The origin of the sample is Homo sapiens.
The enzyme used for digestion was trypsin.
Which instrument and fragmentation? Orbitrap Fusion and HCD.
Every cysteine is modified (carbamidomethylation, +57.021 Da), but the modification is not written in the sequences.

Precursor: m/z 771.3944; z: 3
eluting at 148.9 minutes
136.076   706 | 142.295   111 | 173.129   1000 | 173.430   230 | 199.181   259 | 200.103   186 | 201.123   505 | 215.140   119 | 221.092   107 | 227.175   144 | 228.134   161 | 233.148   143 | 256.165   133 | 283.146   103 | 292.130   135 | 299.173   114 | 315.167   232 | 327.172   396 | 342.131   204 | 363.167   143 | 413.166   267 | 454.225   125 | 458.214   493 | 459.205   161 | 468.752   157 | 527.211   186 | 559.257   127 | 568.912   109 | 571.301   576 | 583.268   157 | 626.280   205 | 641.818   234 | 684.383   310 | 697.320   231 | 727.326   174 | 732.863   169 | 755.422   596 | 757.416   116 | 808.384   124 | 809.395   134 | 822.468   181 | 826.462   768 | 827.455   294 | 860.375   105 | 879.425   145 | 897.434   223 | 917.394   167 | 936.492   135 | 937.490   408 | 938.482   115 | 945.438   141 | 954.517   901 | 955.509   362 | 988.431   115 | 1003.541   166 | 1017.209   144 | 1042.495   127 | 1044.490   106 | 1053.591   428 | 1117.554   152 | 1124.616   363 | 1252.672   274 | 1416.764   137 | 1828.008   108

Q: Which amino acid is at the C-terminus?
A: Lysine, K.

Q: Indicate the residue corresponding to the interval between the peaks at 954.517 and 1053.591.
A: Between the peaks lies a gap of 99.074, matching valine (V), for which the residue mass is 99.068.

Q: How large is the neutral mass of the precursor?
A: Using (m/z − 1.00728) × 3, the mass is 2311.161 Da.

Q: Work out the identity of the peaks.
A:
y3: 327.172
y4: 458.214
y5: 571.301
y6: 684.383
y7: 755.422
y8: 826.462
y9: 954.517
y10: 1053.591
y11: 1124.616
y13: 1252.672
b2: 201.123
b3: 315.167
b7: 727.326
b9: 897.434
y9-NH3: 937.490
y9-H2O++: 468.752
b8-H2O: 808.384
b9-H2O: 879.425
b10-H2O: 1042.495
a2: 173.129
internal-IL-CO: 199.181
internal-QA: 200.103
internal-YG: 221.092
internal-IL: 227.175
internal-IN: 228.134
internal-AAI: 256.165
internal-AYG: 292.130
internal-AVQ: 299.173
internal-PDE: 342.131
internal-AYGA: 363.167
internal-PDEA: 413.166
internal-PDEAVA: 583.268
immonium Y: 136.076

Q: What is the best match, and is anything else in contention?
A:
- SINPDEAVAYGAAVQAAILMGDK[Label:13C(6)15N(2)] | 0.99

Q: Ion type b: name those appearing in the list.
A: b2, b3, b7 and b9.

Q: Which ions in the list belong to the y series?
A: y3, y4, y5, y6, y7, y8, y9, y10, y11 and y13.